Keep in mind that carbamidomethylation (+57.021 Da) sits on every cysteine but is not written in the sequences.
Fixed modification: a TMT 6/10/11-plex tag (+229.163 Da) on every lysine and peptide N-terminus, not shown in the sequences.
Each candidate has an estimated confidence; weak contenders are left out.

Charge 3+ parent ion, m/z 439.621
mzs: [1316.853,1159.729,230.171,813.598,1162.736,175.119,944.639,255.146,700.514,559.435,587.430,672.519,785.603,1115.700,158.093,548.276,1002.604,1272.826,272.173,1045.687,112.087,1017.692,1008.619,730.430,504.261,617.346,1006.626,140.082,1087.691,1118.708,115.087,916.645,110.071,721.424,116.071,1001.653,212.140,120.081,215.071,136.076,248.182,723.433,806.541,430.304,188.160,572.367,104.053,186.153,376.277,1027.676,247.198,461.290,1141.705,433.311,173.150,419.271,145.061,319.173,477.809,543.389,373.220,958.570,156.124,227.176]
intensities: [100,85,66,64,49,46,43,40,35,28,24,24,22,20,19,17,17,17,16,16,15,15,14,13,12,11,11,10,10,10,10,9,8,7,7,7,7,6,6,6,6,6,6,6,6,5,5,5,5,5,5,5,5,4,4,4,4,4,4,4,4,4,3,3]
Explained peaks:
m/z 175.119: y1
m/z 272.173: y2
m/z 373.220: y3
m/z 504.261: y4
m/z 617.346: y5
m/z 730.430: y6
m/z 587.430: b1
m/z 700.514: b2
m/z 813.598: b3
m/z 944.639: b4
m/z 1045.687: b5
m/z 158.093: y1-NH3
m/z 255.146: y2-NH3
m/z 1027.676: b5-H2O
m/z 559.435: a1
m/z 672.519: a2
m/z 785.603: a3
m/z 916.645: a4
m/z 1017.692: a5
m/z 1316.853: prec
m/z 227.176: internal LL
m/z 104.053: imm. M
m/z 112.087: imm. R-NH3
m/z 230.171: intact tag
Peptide call: KLLMTPR (prob. 0.99)
Modifications: only the fixed ones
Intensity explained: 60%
Bond coverage: 6 of 6
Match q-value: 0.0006

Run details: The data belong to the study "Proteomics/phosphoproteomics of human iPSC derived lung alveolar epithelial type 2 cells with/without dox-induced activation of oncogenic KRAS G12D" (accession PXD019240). Material from Homo sapiens was analysed. Tryptic digestion, TMT 10-plex labelling of eight samples, pooling, basic reversed-phase HPLC into 12 fractions; each fraction analysed directly for proteome and after phosphopeptide enrichment; HCD on Q Exactive HF-X; MaxQuant/Andromeda peak lists. Sample details: strain: iPSC line with NKX2-1 GFP and SFTPC tdTomato reporters; material: iPSC-derived alveolar epithelial type 2 cells; genotype: doxycycline-inducible KRAS G12D in AAVS1; extract: whole proteome; tmt mix: doxycycline vs vehicle. The proteins had been digested by trypsin. Recorded on Q Exactive HF-X. Fragment m/z values are singly charged equivalents where a charge could be assigned, and as recorded otherwise.